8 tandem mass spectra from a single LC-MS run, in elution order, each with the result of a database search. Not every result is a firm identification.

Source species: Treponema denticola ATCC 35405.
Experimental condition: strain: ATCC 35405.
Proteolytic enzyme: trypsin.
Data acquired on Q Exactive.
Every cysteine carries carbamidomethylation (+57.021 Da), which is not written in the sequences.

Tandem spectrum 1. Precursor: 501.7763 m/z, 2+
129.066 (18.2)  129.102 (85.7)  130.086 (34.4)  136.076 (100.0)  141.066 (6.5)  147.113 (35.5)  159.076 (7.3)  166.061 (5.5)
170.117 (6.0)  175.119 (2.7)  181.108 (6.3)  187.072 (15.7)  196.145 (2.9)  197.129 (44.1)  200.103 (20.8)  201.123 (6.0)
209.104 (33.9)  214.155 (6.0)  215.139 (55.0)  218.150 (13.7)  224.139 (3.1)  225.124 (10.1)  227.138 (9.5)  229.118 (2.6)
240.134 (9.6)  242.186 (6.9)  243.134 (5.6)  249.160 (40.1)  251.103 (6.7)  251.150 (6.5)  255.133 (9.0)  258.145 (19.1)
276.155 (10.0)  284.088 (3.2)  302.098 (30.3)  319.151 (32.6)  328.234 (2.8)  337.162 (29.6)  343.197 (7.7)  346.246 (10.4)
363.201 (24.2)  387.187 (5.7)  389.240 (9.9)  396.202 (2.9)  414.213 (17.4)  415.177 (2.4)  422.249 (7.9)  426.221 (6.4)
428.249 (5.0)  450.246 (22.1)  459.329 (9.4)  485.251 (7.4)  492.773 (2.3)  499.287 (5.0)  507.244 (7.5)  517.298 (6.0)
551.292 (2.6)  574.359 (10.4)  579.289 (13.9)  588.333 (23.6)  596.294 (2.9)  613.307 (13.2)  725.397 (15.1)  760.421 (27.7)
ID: EIGEDLKAK
Match probability: 95%
PTMs: none | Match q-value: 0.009 | Observed mass: 1001.538 Da
Peak labels:
y1-H2O: 129.102
a2: 215.139
y1: 147.113
y1-NH3: 130.086
GED internal: 302.098
y7: 760.421
y2: 218.150
y5: 574.359
y3: 346.246
b2-H2O: 225.124
y4: 459.329
y6-H2O++: 343.197
y2-NH3: 201.123
b2: 243.134
y8-H2O++: 428.249
GED-H2O internal: 284.088
y3-H2O: 328.234
prec-H2O++: 492.773
Likely interfering peptide: YIHAQIEK, charge 2, m/z 501.27; its peaks: y2 276.155, y3 389.240, b3 414.213, b4 485.251, y4 517.298, y5 588.333, b5 613.307, y6 725.397

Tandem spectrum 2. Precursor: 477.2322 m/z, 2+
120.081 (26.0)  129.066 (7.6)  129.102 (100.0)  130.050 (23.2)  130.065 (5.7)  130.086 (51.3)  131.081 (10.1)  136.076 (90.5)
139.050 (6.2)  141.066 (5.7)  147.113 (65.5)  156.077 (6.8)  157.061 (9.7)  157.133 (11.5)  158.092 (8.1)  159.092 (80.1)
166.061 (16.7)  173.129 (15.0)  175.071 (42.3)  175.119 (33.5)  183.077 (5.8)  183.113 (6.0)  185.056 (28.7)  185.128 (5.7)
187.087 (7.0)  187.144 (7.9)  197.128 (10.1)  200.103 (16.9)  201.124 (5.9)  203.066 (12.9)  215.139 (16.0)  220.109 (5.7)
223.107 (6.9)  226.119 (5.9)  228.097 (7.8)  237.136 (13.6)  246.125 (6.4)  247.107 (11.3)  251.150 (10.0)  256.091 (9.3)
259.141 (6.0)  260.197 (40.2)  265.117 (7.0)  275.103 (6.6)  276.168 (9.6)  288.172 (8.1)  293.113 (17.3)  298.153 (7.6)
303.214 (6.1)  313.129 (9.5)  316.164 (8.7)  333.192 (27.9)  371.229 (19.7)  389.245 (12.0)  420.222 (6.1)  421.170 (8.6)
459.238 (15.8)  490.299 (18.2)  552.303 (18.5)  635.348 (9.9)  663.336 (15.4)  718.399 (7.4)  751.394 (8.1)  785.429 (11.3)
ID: DSAQYELK
Match probability: 90%
PTMs: none | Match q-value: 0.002 | Observed mass: 952.450 Da
Peak labels:
y1-H2O: 129.102
immonium Y: 136.076
y1: 147.113
y1-NH3: 130.086
a2: 175.071
y2: 260.197
b2-H2O: 185.056
y3-H2O: 371.229
y4: 552.303
y5-NH3: 663.336
b2: 203.066
b3-H2O: 256.091
QYE internal: 421.170
y6: 751.394

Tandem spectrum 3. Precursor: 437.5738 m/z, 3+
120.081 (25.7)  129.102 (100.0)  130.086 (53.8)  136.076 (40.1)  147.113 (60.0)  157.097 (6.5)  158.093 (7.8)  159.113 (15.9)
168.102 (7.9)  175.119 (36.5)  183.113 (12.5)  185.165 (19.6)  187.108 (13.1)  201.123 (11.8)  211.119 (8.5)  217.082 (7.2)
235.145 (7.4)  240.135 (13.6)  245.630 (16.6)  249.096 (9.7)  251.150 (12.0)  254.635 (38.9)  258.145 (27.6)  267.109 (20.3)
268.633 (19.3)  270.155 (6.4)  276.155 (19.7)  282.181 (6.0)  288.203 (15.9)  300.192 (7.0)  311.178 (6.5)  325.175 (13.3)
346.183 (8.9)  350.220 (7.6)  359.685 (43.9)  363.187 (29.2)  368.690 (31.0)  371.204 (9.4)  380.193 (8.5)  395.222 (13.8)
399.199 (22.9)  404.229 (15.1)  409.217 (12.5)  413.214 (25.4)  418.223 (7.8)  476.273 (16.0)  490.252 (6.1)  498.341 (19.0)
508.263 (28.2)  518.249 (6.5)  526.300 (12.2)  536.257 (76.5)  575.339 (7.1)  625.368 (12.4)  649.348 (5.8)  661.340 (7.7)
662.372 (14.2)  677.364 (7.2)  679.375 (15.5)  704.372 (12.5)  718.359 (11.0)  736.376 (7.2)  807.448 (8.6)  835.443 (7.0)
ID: FKTMLVDTVEK
Match probability: 40%
Alternative assignments: FKTMLDVTVEK - 10%
Two adjacent residues could be the other way round.
Observed mass: 1309.700 Da
Peak labels, assuming the first:
y1-H2O: 129.102
y1: 147.113
y1-NH3: 130.086
b4++: 254.635
b4: 508.263
y2-H2O: 258.145
immonium F: 120.081
y2: 276.155
b4-H2O++: 245.630
y4: 476.273
b7-H2O++: 409.217
TML internal: 346.183
a7: 807.448
b7++: 418.223
b7: 835.443
b5++: 311.178
b4-H2O: 490.252

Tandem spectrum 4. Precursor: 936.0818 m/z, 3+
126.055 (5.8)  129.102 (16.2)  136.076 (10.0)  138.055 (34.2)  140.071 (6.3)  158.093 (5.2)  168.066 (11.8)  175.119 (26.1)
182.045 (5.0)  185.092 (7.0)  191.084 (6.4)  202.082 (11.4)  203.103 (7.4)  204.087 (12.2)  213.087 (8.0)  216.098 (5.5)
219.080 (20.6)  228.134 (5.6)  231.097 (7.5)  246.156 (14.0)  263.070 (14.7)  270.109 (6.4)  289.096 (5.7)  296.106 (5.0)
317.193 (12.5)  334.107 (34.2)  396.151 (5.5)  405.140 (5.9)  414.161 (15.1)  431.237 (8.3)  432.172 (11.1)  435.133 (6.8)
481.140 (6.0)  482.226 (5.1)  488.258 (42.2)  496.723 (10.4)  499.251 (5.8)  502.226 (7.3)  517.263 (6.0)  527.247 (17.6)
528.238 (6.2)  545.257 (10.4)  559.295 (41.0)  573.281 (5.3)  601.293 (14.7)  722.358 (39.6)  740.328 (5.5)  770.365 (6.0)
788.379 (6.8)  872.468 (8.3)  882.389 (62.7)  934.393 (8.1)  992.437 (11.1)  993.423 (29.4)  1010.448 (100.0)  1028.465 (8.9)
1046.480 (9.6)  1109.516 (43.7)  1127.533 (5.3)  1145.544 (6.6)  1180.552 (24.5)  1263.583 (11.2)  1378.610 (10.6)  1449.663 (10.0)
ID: unidentified
Observed mass: 2805.224 Da

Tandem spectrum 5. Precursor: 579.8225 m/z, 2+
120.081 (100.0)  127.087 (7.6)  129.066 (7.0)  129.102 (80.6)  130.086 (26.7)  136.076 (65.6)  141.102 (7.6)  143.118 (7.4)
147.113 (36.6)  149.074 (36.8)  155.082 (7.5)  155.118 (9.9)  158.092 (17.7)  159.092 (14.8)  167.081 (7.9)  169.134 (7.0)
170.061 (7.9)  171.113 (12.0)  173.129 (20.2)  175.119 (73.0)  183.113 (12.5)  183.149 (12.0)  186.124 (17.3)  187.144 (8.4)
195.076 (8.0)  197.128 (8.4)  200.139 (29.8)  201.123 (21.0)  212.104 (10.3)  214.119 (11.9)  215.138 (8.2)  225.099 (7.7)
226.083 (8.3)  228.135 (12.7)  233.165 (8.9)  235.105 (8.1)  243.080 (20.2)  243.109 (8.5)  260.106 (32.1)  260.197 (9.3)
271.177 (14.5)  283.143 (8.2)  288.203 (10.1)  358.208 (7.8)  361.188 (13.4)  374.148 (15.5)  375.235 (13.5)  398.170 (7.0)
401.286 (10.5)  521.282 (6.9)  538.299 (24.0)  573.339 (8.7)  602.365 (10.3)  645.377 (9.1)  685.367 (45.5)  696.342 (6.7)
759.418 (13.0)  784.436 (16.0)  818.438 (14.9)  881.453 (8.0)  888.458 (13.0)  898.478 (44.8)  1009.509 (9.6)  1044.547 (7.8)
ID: no reliable match
Observed mass: 1157.630 Da
Seems to contain ions of: MQNVFYSLR, charge 2, m/z 579.29; its peaks: y1 175.119, b2 260.106, y2 288.203, b3 374.148, y3 375.235, y4 538.299, y5 685.367, y6 784.436, y7 898.478

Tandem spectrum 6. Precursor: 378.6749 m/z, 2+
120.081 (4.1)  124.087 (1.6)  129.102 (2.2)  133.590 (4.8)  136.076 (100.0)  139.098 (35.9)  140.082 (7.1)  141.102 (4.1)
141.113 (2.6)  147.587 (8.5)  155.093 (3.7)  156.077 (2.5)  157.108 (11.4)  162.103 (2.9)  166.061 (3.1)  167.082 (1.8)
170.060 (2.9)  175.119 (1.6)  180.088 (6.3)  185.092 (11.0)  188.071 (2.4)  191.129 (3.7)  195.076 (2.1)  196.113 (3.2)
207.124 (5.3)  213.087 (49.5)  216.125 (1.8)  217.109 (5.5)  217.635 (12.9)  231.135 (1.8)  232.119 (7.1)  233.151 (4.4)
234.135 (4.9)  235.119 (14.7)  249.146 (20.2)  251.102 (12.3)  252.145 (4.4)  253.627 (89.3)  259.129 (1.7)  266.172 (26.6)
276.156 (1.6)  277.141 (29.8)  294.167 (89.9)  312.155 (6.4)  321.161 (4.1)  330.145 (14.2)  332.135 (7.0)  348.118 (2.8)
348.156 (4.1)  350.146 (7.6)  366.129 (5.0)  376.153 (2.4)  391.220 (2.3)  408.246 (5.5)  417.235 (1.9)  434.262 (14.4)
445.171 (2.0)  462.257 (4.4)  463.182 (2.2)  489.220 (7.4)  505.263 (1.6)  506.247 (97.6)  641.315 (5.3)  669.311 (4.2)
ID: none found
Observed mass: 755.335 Da

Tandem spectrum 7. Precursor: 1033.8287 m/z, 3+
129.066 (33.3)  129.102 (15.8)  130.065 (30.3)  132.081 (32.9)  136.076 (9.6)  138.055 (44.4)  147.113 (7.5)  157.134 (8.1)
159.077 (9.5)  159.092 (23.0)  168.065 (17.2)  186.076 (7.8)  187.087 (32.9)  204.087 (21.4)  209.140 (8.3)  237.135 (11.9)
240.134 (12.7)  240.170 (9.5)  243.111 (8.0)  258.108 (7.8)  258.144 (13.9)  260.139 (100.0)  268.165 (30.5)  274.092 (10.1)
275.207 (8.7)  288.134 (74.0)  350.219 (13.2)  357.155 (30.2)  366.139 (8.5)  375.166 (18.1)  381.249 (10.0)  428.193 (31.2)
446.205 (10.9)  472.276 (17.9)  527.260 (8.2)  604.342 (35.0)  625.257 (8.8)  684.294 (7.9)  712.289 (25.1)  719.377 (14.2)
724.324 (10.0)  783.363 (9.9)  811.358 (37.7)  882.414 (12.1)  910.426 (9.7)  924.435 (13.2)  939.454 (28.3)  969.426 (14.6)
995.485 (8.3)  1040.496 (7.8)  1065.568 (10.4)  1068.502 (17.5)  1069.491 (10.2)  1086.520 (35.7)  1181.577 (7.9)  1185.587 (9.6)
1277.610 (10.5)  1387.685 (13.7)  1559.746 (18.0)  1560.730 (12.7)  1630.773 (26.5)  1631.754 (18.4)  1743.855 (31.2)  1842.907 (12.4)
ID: no confident match
Observed mass: 3098.464 Da

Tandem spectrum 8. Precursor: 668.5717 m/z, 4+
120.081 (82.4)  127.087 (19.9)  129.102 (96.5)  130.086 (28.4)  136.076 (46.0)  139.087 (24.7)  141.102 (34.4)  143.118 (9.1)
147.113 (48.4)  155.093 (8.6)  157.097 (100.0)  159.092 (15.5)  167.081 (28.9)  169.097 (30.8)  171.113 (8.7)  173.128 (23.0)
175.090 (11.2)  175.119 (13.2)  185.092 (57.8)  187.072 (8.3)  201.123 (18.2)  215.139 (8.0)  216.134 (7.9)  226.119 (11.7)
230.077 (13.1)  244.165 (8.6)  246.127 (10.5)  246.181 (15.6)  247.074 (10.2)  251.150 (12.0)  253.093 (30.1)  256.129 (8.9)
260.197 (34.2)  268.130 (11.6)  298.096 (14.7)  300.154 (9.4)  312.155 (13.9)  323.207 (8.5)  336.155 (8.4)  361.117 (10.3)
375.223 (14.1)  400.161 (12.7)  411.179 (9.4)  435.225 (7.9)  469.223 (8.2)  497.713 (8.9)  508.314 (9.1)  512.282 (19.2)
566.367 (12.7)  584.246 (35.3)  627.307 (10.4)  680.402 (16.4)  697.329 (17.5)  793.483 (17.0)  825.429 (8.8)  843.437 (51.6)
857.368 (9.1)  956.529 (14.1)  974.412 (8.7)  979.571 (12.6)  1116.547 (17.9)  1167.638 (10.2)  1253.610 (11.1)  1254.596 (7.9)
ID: unknown
Observed mass: 2670.258 Da
Seems to contain ions of: APSTWLTAYVVK, charge 2, m/z 668.37; its peaks: y1 147.113, b2 169.097, y2 246.181, b3 256.129, y4 508.314, y6 680.402, y7 793.483, y10 1167.638